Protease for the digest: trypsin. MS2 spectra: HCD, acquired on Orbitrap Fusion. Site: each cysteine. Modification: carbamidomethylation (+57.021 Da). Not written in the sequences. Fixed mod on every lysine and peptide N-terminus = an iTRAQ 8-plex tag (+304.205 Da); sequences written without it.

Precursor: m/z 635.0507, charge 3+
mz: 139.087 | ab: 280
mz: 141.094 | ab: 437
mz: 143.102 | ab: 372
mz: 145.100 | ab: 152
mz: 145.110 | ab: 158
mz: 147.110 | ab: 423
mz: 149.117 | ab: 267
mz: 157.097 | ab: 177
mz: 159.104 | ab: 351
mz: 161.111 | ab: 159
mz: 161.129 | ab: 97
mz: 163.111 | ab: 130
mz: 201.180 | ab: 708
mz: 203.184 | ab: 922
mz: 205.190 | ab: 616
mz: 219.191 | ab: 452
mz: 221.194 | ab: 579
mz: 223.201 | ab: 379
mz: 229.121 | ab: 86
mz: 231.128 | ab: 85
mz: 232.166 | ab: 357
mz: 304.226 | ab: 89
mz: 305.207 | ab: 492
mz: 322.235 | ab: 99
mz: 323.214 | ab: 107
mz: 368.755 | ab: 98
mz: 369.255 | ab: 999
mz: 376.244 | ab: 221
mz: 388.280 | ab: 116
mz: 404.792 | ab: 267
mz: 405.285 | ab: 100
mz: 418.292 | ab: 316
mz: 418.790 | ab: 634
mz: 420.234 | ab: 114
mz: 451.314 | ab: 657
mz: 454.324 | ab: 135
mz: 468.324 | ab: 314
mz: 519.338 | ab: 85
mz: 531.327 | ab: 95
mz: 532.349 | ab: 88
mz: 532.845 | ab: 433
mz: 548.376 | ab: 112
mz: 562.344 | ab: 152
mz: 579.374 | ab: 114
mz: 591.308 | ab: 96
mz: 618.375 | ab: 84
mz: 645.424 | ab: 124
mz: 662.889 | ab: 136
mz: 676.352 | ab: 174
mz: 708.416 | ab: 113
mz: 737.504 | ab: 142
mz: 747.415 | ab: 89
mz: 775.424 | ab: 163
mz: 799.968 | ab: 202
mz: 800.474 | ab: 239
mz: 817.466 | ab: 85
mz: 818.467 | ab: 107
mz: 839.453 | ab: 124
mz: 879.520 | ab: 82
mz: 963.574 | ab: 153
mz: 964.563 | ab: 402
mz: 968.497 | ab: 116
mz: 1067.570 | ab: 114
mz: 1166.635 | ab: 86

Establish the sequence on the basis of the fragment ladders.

The precursor ion (m/z 635.0507, charge 3+) has a neutral mass of 1902.130 Da.

The y ions, taken from the C-terminus, build up from water plus a proton (19.018):
y1 451.314: +432.296 = K(+304.21)
y2 579.374: +128.060 = Q
y3 708.416: +129.042 = E
y4 839.453: +131.037 = M
y5 968.497: +129.044 = E
y6 1067.570: +99.073 = V
y7 1166.635: +99.065 = V
Final y -> MH+: 736.50 = K(+304.21) with the terminal +304.21

KVVEMEQK, calculated mass 1902.138 Da, is the peptide that was matched.

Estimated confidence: very high, 99%
What each peak is: {"b1(2+)": 369.26, "b2(2+)": 418.79, "y4(2+)": 420.23, "y1": 451.31, "b3(2+)": 468.32, "b4(2+)": 532.85, "y2-NH3": 562.34, "y2": 579.37, "b6(2+)": 662.89, "y3": 708.42, "b1": 737.50, "y4": 839.45, "y5": 968.50, "y6": 1067.57, "y7": 1166.64}